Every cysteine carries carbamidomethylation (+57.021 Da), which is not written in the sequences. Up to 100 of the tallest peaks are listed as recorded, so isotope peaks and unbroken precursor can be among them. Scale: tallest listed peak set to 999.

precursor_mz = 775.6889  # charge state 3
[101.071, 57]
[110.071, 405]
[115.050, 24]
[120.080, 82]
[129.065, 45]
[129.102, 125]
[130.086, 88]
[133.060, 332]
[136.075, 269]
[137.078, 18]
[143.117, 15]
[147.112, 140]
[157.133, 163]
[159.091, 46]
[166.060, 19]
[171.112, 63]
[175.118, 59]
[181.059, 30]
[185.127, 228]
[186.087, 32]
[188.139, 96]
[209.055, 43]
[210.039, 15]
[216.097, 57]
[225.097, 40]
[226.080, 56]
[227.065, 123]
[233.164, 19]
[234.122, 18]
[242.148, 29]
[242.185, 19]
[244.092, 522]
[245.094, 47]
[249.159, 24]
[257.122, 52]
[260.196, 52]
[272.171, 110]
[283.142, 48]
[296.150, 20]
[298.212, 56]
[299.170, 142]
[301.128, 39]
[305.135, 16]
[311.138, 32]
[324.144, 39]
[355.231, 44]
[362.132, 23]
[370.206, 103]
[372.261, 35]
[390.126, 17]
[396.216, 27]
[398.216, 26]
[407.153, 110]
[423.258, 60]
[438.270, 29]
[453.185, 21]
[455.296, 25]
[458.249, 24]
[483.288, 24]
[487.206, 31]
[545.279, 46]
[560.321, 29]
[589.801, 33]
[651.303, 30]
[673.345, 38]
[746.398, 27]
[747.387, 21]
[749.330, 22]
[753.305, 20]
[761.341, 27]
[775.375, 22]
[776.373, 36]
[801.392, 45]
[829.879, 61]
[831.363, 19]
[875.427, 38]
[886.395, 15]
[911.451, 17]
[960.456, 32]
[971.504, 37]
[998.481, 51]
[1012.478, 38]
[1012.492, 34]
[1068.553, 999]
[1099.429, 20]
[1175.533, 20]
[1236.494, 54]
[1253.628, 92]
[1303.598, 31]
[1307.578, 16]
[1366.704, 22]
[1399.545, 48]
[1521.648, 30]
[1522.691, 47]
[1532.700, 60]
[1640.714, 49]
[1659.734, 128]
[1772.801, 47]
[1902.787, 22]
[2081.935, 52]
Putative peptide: DQYFIHAQM(ox)YHEWHYLK (prob. 0.99)
PTMs: oxidation on M9 | Elemental formula: C110H145N27O28S | Calculated monoisotopic mass: 2324.0473 Da | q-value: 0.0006 | Precursor neutral mass: 2324.045 Da
Annotation:
101.071 Q immonium
110.071 H immonium
120.080 F immonium
129.102 y1-18
130.086 y1-17
136.075 Y immonium
137.078 Y immonium isotope
147.112 y1
159.091 W immonium
216.097 a2
226.080 b2-18
227.065 b2-17
242.185 y2-18
244.092 b2
245.094 b2 isotope
260.196 y2
390.126 b3-17
398.216 internal-FIH
407.153 b3
423.258 y3
453.185 internal-HEW
487.206 internal-WHY
560.321 y4
746.398 y5
761.341 y11^2
829.879 y12^2
875.427 y6
1012.492 y7
1640.714 y12-18
1902.787 b14
2081.935 y15

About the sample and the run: The proteins were cleaved with trypsin. The experiment used Q Exactive as its mass spectrometer. Fragment peaks have been charge-reduced to 1+ wherever their charge could be determined.